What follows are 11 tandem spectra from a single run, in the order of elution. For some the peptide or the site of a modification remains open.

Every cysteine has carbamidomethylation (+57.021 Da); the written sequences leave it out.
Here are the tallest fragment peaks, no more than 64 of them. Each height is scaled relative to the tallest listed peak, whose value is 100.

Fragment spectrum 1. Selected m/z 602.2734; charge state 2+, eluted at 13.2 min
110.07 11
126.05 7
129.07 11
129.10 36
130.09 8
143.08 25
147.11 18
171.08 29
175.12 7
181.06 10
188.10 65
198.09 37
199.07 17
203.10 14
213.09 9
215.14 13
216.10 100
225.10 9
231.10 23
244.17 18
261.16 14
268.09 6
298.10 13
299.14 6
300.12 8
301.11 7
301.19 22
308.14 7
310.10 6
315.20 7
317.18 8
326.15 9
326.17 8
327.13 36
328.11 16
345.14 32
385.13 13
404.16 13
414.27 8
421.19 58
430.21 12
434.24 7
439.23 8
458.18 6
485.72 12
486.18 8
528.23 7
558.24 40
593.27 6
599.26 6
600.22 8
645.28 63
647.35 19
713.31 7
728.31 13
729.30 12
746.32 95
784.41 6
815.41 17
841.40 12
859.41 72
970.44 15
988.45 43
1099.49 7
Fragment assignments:
  147.11 y1 +K
  261.16 y2 +N
  421.19 y3 +C
  558.24 y4 +H
  645.28 y5 +S
  746.32 y6 +T
  859.41 y7 +L
  430.21 y7^2
  988.45 y8 +E
  216.10 b2 +NT
  345.14 b3 +E
  129.10 y1-H2O
  130.09 y1-NH3
  404.16 y3-NH3
  728.31 y6-H2O
  729.30 y6-NH3
  841.40 y7-H2O
  970.44 y8-H2O
  485.72 y8-H2O^2
  198.09 b2-H2O
  199.07 b2-NH3
  327.13 b3-H2O
  328.11 b3-NH3
  188.10 a2
  593.27 precursor-H2O^2
  203.10 int(TE-CO)
  213.09 int(TE-H2O)
  215.14 int(LT)
  225.10 int(SH)
  231.10 int(TE)
  298.10 int(HC)
  308.14 int(TSH-H2O)
  326.15 int(TSH)
  385.13 int(SHC)
  439.23 int(LTSH)
  486.18 int(TSHC)
  110.07 Imm-H
Peptide call: NTELTSHCNK
How sure: 99%
Mods: only the fixed ones; Bond coverage: 8 of 9; Protein match: Synaptonemal complex protein 1 (SYCP1, Q15431); Measured neutral mass: 1202.532 Da; Order not fixed by the main ion series: N1-T2

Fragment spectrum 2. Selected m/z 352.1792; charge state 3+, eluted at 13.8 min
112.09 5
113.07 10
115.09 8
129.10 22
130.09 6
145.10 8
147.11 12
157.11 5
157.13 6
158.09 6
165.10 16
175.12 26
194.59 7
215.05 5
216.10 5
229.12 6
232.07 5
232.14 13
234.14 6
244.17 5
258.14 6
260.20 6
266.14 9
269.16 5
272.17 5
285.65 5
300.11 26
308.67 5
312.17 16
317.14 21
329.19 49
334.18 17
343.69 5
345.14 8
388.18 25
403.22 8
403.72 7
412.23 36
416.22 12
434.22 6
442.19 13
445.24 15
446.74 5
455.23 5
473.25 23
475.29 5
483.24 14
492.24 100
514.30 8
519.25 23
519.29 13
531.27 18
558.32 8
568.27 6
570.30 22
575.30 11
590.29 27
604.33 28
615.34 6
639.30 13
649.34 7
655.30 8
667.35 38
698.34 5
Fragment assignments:
  175.12 y1 +R
  232.14 y2 +G
  329.19 y3 +P
  165.10 y3^2
  416.22 y4 +S
  473.25 y5 +G
  570.30 y6 +P
  285.65 y6^2
  667.35 y7 +P
  334.18 y7^2
  412.23 y8^2 +R
  492.24 y9^2 +C
  232.07 b2 +AC
  388.18 b3 +R
  194.59 b3^2
  639.30 b6 +PPG
  157.11 y1-H2O
  158.09 y1-NH3
  312.17 y3-NH3
  455.23 y5-H2O
  649.34 y7-H2O
  403.22 y8-H2O^2
  403.72 y8-NH3^2
  483.24 y9-H2O^2
  317.14 int(CR)
  112.09 Imm-R-NH3
Peptide call: ACRPPGSPGR
How sure: 99%
Mods: only the fixed ones; Bond coverage: 9 of 9; Protein match: Protein phosphatase 1 regulatory subunit 3D (PPP1R3D, O95685); Measured neutral mass: 1053.516 Da; Order not fixed by the main ion series: none

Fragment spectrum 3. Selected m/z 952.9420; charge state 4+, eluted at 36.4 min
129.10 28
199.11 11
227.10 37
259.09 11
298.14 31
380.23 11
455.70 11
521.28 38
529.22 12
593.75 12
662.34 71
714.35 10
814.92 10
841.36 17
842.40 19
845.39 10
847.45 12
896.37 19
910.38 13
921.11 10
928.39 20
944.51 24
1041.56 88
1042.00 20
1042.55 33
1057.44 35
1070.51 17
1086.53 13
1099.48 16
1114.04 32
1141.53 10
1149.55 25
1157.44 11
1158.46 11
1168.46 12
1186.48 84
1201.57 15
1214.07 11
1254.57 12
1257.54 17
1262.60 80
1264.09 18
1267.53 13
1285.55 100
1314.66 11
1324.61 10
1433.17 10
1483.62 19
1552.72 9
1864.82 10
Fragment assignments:
  662.34 y6
  847.45 y8 +GK
  944.51 y9 +P
  1041.56 y10 +P
  521.28 y10^2
  1201.57 y11 +C
  1314.66 y12 +L
  814.92 y15^2 +GKE
  1042.00 y19^2
  1070.51 y20^2 +G
  1114.04 y21^2 +S
  1149.55 y22^2 +A
  1214.07 y23^2 +E
  1262.60 y24^2 +P
  841.36 b8
  928.39 b9 +S
  1057.44 b10 +E
  529.22 b10^2
  1186.48 b11 +E
  593.75 b11^2
  1285.55 b12 +V
  129.10 y1-H2O
  298.14 b6-NH3^2
  910.38 b9-H2O
  455.70 b9-H2O^2
  1168.46 b11-H2O
  1267.53 b12-H2O
  199.11 int(PT)
  227.10 int(PE)
  259.09 int(EE)
  380.23 int(PPGK)
Peptide call: KPAEEGNDSEEVPEASGPQNDGKELCPPGKPTTSEK
How sure: 90%
Mods: only the fixed ones; Bond coverage: 17 of 35; Protein match: Protein SSX2 (SSX2, Q16385); Measured neutral mass: 3807.739 Da; Order not fixed by the main ion series: K1-D8, P18-D21, G22-E24, G29-K30, P31-K36

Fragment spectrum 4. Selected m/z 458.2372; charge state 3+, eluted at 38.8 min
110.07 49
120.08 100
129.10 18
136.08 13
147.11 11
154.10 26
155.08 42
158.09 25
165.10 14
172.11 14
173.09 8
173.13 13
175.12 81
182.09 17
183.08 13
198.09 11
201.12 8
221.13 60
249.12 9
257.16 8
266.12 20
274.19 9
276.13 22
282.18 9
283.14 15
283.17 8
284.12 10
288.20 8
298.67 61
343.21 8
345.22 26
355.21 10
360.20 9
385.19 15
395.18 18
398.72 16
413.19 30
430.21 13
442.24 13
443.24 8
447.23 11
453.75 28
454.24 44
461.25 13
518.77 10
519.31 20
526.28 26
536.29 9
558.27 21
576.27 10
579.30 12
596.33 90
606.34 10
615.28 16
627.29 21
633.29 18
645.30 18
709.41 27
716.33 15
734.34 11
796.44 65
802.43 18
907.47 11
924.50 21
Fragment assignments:
  175.12 y1 +R
  288.20 y2 +L
  345.22 y3 +G
  596.33 y5 +HN
  298.67 y5^2
  709.41 y6 +L
  355.21 y6^2
  796.44 y7 +S
  398.72 y7^2
  924.50 y8 +Q
  536.29 y9^2 +F
  576.27 b5
  158.09 y1-NH3
  442.24 y4-NH3
  579.30 y5-NH3
  907.47 y8-NH3
  453.75 y8-H2O^2
  454.24 y8-NH3^2
  182.09 b2-H2O
  183.08 b2-NH3
  283.14 b3-H2O
  284.12 b3-NH3
  430.21 b4-H2O
  558.27 b5-H2O
  645.30 b6-H2O
  172.11 a2
  155.08 int(AT-H2O)
  173.09 int(AT)
  173.13 int(SL-CO)
  201.12 int(SL)
  221.13 int(TF-CO)
  249.12 int(TF)
  276.13 int(FQ)
  110.07 Imm-H
  120.08 Imm-F
Peptide call: QATFQSLHNGLR as its M+1 isotope
How sure: 80%
Other possibilities: Q(deam)ATFQSLHNGLR (confidence 5%)
Protein match: Death domain-containing protein CRADD (CRADD, P78560); Measured neutral mass: 1371.690 Da (M+1 peak)

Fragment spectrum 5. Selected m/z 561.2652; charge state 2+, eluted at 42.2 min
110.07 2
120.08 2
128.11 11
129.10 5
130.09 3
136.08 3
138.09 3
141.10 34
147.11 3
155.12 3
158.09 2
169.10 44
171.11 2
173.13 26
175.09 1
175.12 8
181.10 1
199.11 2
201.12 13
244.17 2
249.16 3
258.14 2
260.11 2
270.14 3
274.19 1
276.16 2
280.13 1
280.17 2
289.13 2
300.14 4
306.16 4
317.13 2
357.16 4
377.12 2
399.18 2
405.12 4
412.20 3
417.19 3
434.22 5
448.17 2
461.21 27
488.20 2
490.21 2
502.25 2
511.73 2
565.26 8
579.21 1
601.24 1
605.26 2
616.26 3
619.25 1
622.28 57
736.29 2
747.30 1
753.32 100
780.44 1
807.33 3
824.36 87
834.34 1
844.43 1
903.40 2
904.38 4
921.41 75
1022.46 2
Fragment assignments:
  175.12 y1 +R
  306.16 y2 +M
  434.22 y3 +Q
  565.26 y4 +M
  622.28 y5 +G
  753.32 y6 +M
  824.36 y7 +A
  921.41 y8 +P
  461.21 y8^2
  1022.46 y9 +T
  511.73 y9^2
  201.12 b2 +VT
  158.09 y1-NH3
  289.13 y2-NH3
  417.19 y3-NH3
  605.26 y5-NH3
  736.29 y6-NH3
  807.33 y7-NH3
  904.38 y8-NH3
  280.17 b3-H2O
  173.13 a2
  141.10 int(PA-CO)
  169.10 int(PA)
  171.11 int(TP-CO)
  181.10 int(TP-H2O)
  199.11 int(TP)
  260.11 int(MQ)
  270.14 int(TPA)
  300.14 int(PAM)
  317.13 int(GMQ)
  357.16 int(PAMG)
  448.17 int(MGMQ)
  488.20 int(PAMGM)
  616.26 int(PAMGMQ)
Peptide call: VTPAMGMQMR
How sure: 99%
Mods: none; Bond coverage: 9 of 9; Protein match: Piwi-like protein 1 (PIWIL1, Q96J94); Measured neutral mass: 1120.516 Da; Order not fixed by the main ion series: none

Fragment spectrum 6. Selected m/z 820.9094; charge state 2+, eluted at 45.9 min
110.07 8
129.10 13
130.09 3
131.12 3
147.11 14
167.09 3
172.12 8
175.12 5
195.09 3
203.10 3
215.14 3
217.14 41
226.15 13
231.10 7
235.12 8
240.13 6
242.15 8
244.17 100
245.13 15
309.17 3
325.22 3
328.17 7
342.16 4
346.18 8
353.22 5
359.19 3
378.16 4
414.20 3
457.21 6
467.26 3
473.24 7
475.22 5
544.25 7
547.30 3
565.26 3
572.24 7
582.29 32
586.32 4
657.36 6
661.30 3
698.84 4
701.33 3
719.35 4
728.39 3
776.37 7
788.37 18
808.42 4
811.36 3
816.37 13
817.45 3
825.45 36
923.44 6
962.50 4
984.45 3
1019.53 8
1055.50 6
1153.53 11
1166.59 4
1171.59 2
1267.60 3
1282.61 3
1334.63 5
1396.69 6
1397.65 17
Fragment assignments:
  147.11 y1 +K
  244.17 y2 +P
  359.19 y3 +D
  473.24 y4 +N
  586.32 y5 +I
  657.36 y6 +A
  728.39 y7 +A
  825.45 y8 +P
  962.50 y9 +H
  1019.53 y10 +G
  1166.59 y11 +F
  1396.69 y13 +TE
  698.84 y13^2
  245.13 b2 +MI
  346.18 b3 +T
  475.22 b4 +E
  816.37 b7 +FGH
  457.21 b8^2 +P
  984.45 b9 +A
  1055.50 b10 +A
  1282.61 b12 +IN
  1397.65 b13 +D
  129.10 y1-H2O
  130.09 y1-NH3
  226.15 y2-H2O
  808.42 y8-NH3
  328.17 b3-H2O
  661.30 b6-H2O
  217.14 a2
  788.37 a7
  167.09 int(GH-CO)
  195.09 int(GH)
  203.10 int(TE-CO)
  215.14 int(IT)
  231.10 int(TE)
  235.12 int(HP)
  240.13 int(PAA)
  342.16 int(FGH)
  353.22 int(PAAI)
  378.16 int(TEF)
  414.20 int(AIND)
  467.26 int(PAAIN)
  582.29 int(PAAIND)
  110.07 Imm-H
Peptide call: MITEFGHPAAINDPK
How sure: 99%
Mods: none; Bond coverage: 13 of 14; Protein match: WD repeat-containing protein WRAP73 (WRAP73, Q9P2S5); Measured neutral mass: 1639.804 Da; Order not fixed by the main ion series: M1-I2

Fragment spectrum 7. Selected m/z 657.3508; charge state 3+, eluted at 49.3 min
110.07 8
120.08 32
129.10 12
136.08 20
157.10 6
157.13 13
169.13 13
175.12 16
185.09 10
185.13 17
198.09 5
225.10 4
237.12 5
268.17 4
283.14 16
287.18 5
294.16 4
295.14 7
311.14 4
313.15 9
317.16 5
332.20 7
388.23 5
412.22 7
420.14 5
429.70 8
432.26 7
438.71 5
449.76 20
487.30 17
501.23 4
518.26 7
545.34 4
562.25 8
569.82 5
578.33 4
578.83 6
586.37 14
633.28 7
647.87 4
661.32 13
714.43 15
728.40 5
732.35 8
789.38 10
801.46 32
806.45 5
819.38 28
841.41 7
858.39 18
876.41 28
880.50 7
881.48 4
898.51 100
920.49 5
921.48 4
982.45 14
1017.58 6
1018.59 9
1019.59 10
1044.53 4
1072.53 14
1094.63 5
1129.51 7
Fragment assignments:
  175.12 y1 +R
  388.23 y3 +NV
  487.30 y4 +V
  586.37 y5 +V
  714.43 y6 +Q
  801.46 y7 +S
  898.51 y8 +P
  449.76 y8^2
  1094.63 y10 +PV
  921.48 y16^2
  562.25 b4
  661.32 b5 +V
  789.38 b6 +Q
  876.41 b7 +S
  438.71 b7^2
  1072.53 b9 +PV
  880.50 y8-H2O
  881.48 y8-NH3
  858.39 b7-H2O
  429.70 b7-H2O^2
  1044.53 a9
  157.10 int(SP-CO)
  185.09 int(SP)
  295.14 int(QSP-H2O)
  313.15 int(QSP)
  412.22 int(VQSP)
  420.14 int(CCV)
Peptide call: KLCCVQSPVPSQVVNVR
How sure: 99%
Mods: only the fixed ones; Bond coverage: 12 of 16; Protein match: Piwi-like protein 2 (PIWIL2, Q8TC59); Measured neutral mass: 1969.031 Da; Order not fixed by the main ion series: L2-C4, P8-V9, N15-V16
Apparently also in the isolation window: YTQNNFITGVR/2 at m/z 656.84, with y4 432.26, y5 545.34, y7 806.45, y8 920.49

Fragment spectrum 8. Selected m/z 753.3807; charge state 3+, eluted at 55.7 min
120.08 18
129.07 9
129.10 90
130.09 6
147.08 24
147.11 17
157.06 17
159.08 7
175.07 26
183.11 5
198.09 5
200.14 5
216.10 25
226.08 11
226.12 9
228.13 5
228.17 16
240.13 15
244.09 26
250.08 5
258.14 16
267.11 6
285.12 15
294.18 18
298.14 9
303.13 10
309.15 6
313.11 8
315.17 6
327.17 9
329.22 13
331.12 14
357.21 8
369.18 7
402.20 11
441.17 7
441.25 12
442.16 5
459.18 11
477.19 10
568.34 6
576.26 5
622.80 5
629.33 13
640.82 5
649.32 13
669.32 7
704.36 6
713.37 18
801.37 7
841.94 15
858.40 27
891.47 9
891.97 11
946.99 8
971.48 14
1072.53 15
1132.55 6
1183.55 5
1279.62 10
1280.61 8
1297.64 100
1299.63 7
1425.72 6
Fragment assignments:
  147.11 y1 +K
  294.18 y2 +F
  441.25 y3 +F
  629.33 y5 +ST
  315.17 y5^2
  801.37 y7 +GD
  858.40 y8 +G
  971.48 y9 +L
  1072.53 y10 +T
  1297.64 y12 +PQ
  649.32 y12^2
  713.37 y13^2 +K
  841.94 y16^2 +SAV
  891.47 y17^2 +V
  175.07 b2 +SS
  477.19 b5 +SSQ
  576.26 b6 +V
  129.10 y1-H2O
  130.09 y1-NH3
  1183.55 y11-NH3
  1279.62 y12-H2O
  1280.61 y12-NH3
  640.82 y12-NH3^2
  704.36 y13-H2O^2
  946.99 y18-NH3^2
  157.06 b2-H2O
  244.09 b3-H2O
  331.12 b4-H2O
  459.18 b5-H2O
  147.08 a2
  159.08 int(SA)
  198.09 int(SQ-H2O)
  200.14 int(QV-CO)
  216.10 int(SQ)
  226.12 int(PQ)
  228.13 int(QV)
  228.17 int(VK)
  240.13 int(VSA-H2O)
  258.14 int(VSA)
  285.12 int(SSQ-H2O)
  303.13 int(SSQ)
  309.15 int(PQT-H2O)
  327.17 int(PQT)
  357.21 int(VSAV)
  402.20 int(SSQV)
  120.08 Imm-F
  891.97 y17^2+i
Peptide call: SSSSQVSAVKPQTLGGDSTFFK
How sure: 99%
Mods: none; Bond coverage: 13 of 21; Protein match: Synaptonemal complex protein 1 (SYCP1, Q15431); Measured neutral mass: 2257.120 Da; Order not fixed by the main ion series: S3-Q5, S7-V9, P11-Q12, G16-D17, S18-T19

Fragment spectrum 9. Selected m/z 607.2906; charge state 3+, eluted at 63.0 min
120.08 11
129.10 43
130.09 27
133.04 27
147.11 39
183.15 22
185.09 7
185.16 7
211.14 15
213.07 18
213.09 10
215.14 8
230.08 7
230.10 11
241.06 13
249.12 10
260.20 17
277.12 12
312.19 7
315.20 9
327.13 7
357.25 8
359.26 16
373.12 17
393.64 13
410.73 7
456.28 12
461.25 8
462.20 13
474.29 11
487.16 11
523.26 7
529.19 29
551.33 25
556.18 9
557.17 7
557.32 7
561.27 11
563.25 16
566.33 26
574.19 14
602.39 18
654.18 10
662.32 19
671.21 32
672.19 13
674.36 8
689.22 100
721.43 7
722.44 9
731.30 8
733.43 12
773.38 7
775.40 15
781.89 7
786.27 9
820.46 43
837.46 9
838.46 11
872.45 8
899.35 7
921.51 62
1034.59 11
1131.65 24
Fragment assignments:
  147.11 y1 +K
  260.20 y2 +L
  359.26 y3 +V
  474.29 y4 +D
  602.39 y5 +K
  733.43 y6 +M
  820.46 y7 +S
  410.73 y7^2
  921.51 y8 +T
  461.25 y8^2
  1034.59 y9 +L
  1131.65 y10 +P
  566.33 y10^2
  781.89 y14^2
  373.12 b3 +CPD
  487.16 b4 +N
  574.19 b5 +S
  689.22 b6 +D
  786.27 b7 +P
  899.35 b8 +L
  731.30 b13^2
  129.10 y1-H2O
  130.09 y1-NH3
  456.28 y4-H2O
  557.32 y10-H2O^2
  773.38 y14-NH3^2
  556.18 b5-H2O
  557.17 b5-NH3
  671.21 b6-H2O
  672.19 b6-NH3
  133.04 a1
  230.10 a2
  183.15 int(PL-CO)
  185.09 int(PD-CO)
  211.14 int(PL)
  213.09 int(PD)
  215.14 int(LT)
  230.08 int(DN)
  312.19 int(PLT)
  327.13 int(PDN)
  462.20 int(SMKD)
  529.19 int(PDNSD)
Peptide call: CPDNSDPLTSMKDVLK
How sure: 95%
Mods: only the fixed ones; Bond coverage: 14 of 15; Protein match: Unconventional myosin-IXb (MYO9B, Q13459); Measured neutral mass: 1818.850 Da; Order not fixed by the main ion series: C1-P2

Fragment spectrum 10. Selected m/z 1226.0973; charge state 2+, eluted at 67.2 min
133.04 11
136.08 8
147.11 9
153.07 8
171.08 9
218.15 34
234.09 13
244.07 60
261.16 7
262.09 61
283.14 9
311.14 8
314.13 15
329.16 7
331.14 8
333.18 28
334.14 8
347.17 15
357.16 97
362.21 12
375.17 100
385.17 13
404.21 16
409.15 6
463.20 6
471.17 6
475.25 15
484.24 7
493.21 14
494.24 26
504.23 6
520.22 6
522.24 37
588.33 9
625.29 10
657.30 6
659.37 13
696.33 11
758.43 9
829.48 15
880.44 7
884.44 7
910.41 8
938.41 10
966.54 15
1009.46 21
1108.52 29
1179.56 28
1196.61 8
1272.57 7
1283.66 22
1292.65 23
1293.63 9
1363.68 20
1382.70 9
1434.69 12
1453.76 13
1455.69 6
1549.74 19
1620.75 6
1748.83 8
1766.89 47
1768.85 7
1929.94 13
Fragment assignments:
  147.11 y1 +K
  218.15 y2 +A
  333.18 y3 +N(deam)
  404.21 y4 +A
  475.25 y5 +A
  588.33 y6 +L
  659.37 y7 +A
  758.43 y8 +V
  829.48 y9 +A
  966.54 y10 +H
  1283.66 y13 +STE
  1453.76 y15 +AV
  1766.89 y18 +PTD
  1929.94 y19 +Y
  262.09 b2 +CT
  375.17 b3 +I
  522.24 b4 +F
  244.07 b2-H2O
  357.16 b3-H2O
  504.23 b4-H2O
  1108.52 b21-H2O^2
  133.04 a1
  234.09 a2
  347.17 a3
  494.24 a4
  261.16 int(IF)
  283.14 int(FY-CO)
  311.14 int(FY)
  314.13 int(PTD)
  362.21 int(TIF)
  385.17 int(PTDA)
  484.24 int(PTDAV)
  136.08 Imm-Y
Peptide call: CTIFYPTDAVSTEHAVALAAN(deam)AK
How sure: 99%
Mods: deamidation on N21; Bond coverage: 16 of 22; Protein match: Transketolase-like protein 1 (TKTL1, P51854); Measured neutral mass: 2450.180 Da; Order not fixed by the main ion series: C1-T2, P6-D8, A9-V10, S11-E13

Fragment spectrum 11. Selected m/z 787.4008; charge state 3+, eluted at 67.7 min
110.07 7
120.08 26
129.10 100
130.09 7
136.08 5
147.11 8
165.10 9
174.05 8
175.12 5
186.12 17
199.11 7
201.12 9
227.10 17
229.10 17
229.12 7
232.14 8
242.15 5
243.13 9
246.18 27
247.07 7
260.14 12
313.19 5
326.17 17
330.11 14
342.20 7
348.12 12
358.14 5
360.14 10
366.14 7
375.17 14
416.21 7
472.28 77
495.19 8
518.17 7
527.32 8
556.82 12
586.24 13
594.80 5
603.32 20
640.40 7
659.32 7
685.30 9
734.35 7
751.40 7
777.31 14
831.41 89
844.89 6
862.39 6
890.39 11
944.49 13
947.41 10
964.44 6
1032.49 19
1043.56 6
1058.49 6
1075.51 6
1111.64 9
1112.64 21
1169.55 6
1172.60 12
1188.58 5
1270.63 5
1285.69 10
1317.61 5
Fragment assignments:
  147.11 y1 +K
  246.18 y2 +V
  472.28 y4 +PE
  603.32 y5 +M
  734.35 y6 +M
  831.41 y7 +P
  416.21 y7^2
  944.49 y8 +I
  1043.56 y9 +V
  1172.60 y10 +E
  1285.69 y11 +I
  260.14 b2 +MK
  375.17 b3 +D
  777.31 b7
  890.39 b8 +I
  947.41 b9 +G
  1075.51 b10 +K
  1188.58 b11 +I
  594.80 b11^2
  659.32 b12^2 +E
  129.10 y1-H2O
  130.09 y1-NH3
  358.14 b3-NH3
  186.12 int(GK)
  199.11 int(PE-CO)
  201.12 int(DI-CO)
  227.10 int(PE)
  229.10 int(PM)
  229.12 int(DI)
  243.13 int(IE)
  326.17 int(PEV)
  342.20 int(IEV)
  360.14 int(PMM)
  586.24 int(PMMPE)
  685.30 int(PMMPEV)
Peptide call: MKDTEGDIGKIEVIPMMPEVK
How sure: 99%
Mods: none; Bond coverage: 15 of 20; Protein match: Very large A-kinase anchor protein (CRYBG3, Q68DQ2); Measured neutral mass: 2359.181 Da; Order not fixed by the main ion series: M1-K2, T4-D7, P18-E19

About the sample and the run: The sample was obtained from Homo sapiens. Conditions of this sample: clinical group: histologically normal; time: adult; material: testis; extract: basic reversed-phase peptide fractionation; method: basic reversed-phase fractionation, LTQ Orbitrap Elite; fraction: 13. The enzyme used for digestion was trypsin. Fragmentation was carried out by HCD.